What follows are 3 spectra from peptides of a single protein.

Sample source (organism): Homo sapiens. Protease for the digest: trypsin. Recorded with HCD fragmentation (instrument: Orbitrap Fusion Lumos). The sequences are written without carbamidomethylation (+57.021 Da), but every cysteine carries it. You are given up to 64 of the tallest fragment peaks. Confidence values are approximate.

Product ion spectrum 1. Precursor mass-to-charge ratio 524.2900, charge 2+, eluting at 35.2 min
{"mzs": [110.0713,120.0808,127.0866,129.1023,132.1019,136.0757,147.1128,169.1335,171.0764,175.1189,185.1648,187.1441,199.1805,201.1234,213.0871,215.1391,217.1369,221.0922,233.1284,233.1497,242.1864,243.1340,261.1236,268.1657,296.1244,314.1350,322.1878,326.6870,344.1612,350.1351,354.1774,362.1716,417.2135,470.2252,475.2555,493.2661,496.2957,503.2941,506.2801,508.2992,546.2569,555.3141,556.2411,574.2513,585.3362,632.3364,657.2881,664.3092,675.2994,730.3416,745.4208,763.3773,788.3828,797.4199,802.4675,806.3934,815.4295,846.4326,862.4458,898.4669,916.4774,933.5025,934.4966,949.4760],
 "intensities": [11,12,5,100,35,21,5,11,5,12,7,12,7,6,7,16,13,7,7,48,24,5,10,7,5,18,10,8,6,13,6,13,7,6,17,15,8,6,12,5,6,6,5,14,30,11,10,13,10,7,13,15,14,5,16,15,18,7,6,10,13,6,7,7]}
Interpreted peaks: {"132.1019": "y1", "233.1497": "y2", "493.2661": "y4", "806.3934": "y7", "934.4966": "y8", "242.1864": "b2", "555.3141": "b5", "326.6870": "b6++", "815.4295": "b7", "916.4774": "b8", "215.1391": "y2-H2O", "475.2555": "y4-H2O", "788.3828": "y7-H2O", "797.4199": "b7-H2O", "898.4669": "b8-H2O", "296.1244": "int(PDT-H2O)", "314.1350": "int(PDT)", "344.1612": "int(TPY-H2O)", "362.1716": "int(TPY)", "574.2513": "int(PDTPY)", "675.2994": "int(PDTPYT)", "136.0757": "imm. Y"}
Call: LKPDTPYTI
Assignment confidence: firm, 99%

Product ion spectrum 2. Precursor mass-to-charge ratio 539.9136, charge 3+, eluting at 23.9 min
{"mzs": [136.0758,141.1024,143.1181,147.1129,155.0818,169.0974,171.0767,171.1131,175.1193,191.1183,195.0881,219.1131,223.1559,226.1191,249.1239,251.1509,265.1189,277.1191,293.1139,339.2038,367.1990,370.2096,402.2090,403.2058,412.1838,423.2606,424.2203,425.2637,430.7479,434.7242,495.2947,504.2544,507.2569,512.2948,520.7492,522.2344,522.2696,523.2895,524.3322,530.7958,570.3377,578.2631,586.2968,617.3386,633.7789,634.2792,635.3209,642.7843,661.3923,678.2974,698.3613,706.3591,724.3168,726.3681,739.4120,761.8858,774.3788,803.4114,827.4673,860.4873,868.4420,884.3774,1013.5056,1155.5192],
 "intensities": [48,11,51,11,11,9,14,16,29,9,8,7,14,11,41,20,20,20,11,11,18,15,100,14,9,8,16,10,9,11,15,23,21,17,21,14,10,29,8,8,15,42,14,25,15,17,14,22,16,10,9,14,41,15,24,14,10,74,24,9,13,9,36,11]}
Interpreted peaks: {"175.1193": "y1", "403.2058": "y4", "504.2544": "y5", "617.3386": "y6", "868.4420": "y9", "434.7242": "y9++", "520.7492": "y11++", "1155.5192": "y12", "578.2631": "y12++", "642.7843": "y13++", "724.3168": "y14++", "171.1131": "b2", "633.7789": "y13-H2O++", "143.1181": "a2", "136.0758": "imm. Y", "634.2792": "y13-H2O++ isotope"}
Call: AVYEDGDGGHLTGNGR
Assignment confidence: firm, 99%

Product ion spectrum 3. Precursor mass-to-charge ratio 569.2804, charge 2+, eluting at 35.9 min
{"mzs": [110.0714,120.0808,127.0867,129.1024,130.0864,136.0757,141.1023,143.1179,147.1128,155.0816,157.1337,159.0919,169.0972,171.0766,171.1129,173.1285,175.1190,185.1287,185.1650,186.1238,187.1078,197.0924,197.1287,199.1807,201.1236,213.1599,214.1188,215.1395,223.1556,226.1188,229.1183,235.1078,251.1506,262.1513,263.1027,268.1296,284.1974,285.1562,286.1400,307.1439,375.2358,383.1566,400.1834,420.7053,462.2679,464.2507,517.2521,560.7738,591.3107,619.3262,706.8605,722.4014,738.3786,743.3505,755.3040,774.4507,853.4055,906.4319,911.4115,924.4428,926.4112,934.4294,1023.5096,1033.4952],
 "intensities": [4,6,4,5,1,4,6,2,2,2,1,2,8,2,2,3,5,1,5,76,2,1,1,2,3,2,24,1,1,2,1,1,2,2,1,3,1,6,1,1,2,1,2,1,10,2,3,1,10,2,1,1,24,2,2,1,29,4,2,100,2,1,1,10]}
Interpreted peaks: {"175.1190": "y1", "262.1513": "y2", "375.2358": "y3", "462.2679": "y4", "591.3107": "y5", "738.3786": "y6", "853.4055": "y7", "924.4428": "y8", "1023.5096": "y9", "214.1188": "b2", "285.1562": "b3", "400.1834": "b4", "906.4319": "y8-H2O", "197.0924": "b2-NH3", "268.1296": "b3-NH3", "383.1566": "b4-NH3", "186.1238": "a2", "143.1179": "int(VA-CO)", "171.1129": "int(VA)", "173.1285": "int(SL-CO)", "201.1236": "int(SL)", "235.1078": "int(DF-CO)", "263.1027": "int(DF)", "286.1400": "int(VAD)", "120.0808": "imm. F"}
Call: NVADFESLSR
Assignment confidence: firm, 99%

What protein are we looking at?
Collagen alpha-1(XII) chain (COL12A1, Q99715).